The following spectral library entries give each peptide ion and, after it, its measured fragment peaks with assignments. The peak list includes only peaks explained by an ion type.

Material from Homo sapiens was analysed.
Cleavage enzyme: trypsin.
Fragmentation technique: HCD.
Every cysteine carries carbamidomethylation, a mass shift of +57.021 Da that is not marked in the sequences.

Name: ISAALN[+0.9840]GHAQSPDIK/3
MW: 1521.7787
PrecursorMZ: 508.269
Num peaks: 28
101.072 104 Q immonium
110.072 456 H immonium
129.103 999 y1-H2O
130.087 456 y1-NH3
147.113 565 y1
173.129 328 a2
183.113 323 b2-H2O
201.124 354 b2
212.104 31 internal SAA-H2O
230.114 294 internal SAA
242.187 74 y2-H2O
244.165 28 a3
254.150 110 b3-H2O
260.198 524 y2
266.125 28 internal GHA
300.119 90 internal SPD
310.115 86 internal N[+0.9840]GH
326.172 61 internal PDI
381.150 92 internal N[+0.9840]GHA
448.236 57 y8++
472.281 161 y4
534.261 142 y10++
559.315 116 y5
687.367 76 y6
758.406 162 y7
895.455 52 y8
952.485 63 y9
1067.522 160 y10
How sure: 99%

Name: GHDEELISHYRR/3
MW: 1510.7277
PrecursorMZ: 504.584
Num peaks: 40
110.072 124 H immonium
112.087 15 R-NH3 immonium
136.076 10 Y immonium
157.108 11 y1-H2O
167.093 237 a2
175.120 148 y1
195.088 497 b2
201.123 57 internal IS
217.082 16 internal DE-CO
245.077 54 internal DE
253.093 32 internal HD
292.104 44 b3-H2O
310.115 63 b3
316.176 33 y4++
351.178 17 y5-NH3++
359.691 34 y5++
374.121 81 internal DEE
416.233 31 y6++
439.157 13 b4
464.267 11 y7-NH3++
472.776 108 y7++
477.256 15 y3-NH3
485.577 262 y11+++
498.580 58 prec-H2O+++
498.913 82 prec-NH3+++
499.246 91 prec-NH3+++ isotope
511.179 13 internal HDEE
528.788 17 y8-NH3++
529.290 18 y8-NH3++ isotope
537.297 116 y8++
568.200 16 b5
592.813 63 y9-H2O++
601.819 409 y9++
614.315 41 y4-NH3
650.325 48 y10-H2O++
650.822 131 y10-NH3++
659.333 999 y10++
681.284 50 b6
701.352 72 y5-NH3
718.377 32 y5
How sure: 99%

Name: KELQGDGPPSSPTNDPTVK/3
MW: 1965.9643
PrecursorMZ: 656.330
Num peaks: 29
101.072 213 Q immonium
102.056 193 E immonium
129.103 852 y1-H2O
130.087 127 y1-NH3
147.113 192 y1
240.135 137 b2-H2O
246.182 187 y2
314.137 64 internal DPT
347.231 56 y3
371.235 197 b3
426.270 81 y4-H2O
428.177 367 internal PTND
436.229 75 y8++
444.282 999 y4
499.288 55 b4
556.316 65 b5
650.663 191 prec-NH3+++
650.994 383 prec-NH3+++ isotope
653.326 65 b6-H2O
673.346 223 y6
710.348 79 b7-H2O
711.337 224 b7-NH3
728.357 705 b7
774.402 238 y7
871.456 607 y8
958.479 142 y9
1009.510 145 b10
1045.517 58 y10
1142.560 136 y11
How sure: 99%

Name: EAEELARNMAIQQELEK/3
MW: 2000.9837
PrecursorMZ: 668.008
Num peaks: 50
101.071 218 Q immonium
102.056 562 a1
104.054 363 M immonium
129.103 637 y1-H2O
130.087 371 y1-NH3
147.113 742 y1
157.134 213 internal LA-CO
173.093 911 a2
183.077 547 b2-H2O
185.128 176 internal LA
201.087 517 b2
215.140 297 internal EL-CO
241.082 372 internal EE-H2O
242.150 156 internal IQ
243.134 218 internal EL
258.145 211 y2-H2O
259.091 450 internal EE
276.156 239 y2
312.120 374 b3-H2O
342.189 200 internal ARN
389.241 333 y3
441.162 353 b4-H2O
448.214 241 b8-H2O++
513.742 225 b9-H2O++
518.282 270 y4
554.249 104 b5-H2O
628.332 151 y5-H2O
646.344 479 y5
680.357 227 y11++
715.876 931 y12++
756.385 263 y6-H2O
757.378 585 y6-NH3
763.900 99 y13-NH3++
772.422 688 y13++
774.400 999 y6
781.377 262 b7-H2O
828.421 87 y14-NH3++
828.924 101 y14-NH3++ isotope
836.936 468 y14++
887.486 775 y7
895.430 659 b8-H2O
901.462 774 y15++
913.432 357 b8
936.971 96 y16++
958.522 441 y8
1026.472 306 b9-H2O
1097.516 369 b10-H2O
1098.498 268 b10-NH3
1115.508 233 b10
1211.565 124 b11-NH3
How sure: 90%